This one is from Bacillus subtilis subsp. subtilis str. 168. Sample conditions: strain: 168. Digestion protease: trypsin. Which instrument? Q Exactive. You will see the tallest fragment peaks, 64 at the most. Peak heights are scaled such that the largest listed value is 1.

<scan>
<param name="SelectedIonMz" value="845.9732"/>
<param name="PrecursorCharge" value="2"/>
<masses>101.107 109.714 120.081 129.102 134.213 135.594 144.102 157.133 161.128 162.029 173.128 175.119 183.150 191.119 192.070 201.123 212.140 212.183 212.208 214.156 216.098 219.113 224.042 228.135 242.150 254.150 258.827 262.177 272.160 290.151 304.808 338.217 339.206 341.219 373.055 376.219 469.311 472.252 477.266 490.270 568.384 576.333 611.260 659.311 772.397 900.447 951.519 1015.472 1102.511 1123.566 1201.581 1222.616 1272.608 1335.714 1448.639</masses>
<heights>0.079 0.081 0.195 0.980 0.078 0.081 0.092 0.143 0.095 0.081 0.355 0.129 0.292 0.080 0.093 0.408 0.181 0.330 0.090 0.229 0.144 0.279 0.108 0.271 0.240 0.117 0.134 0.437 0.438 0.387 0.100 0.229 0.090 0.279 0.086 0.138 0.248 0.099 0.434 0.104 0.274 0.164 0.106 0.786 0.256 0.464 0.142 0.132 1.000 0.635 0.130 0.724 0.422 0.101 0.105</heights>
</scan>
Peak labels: none
Peptide call: unidentified
Precursor neutral mass: 1689.932 Da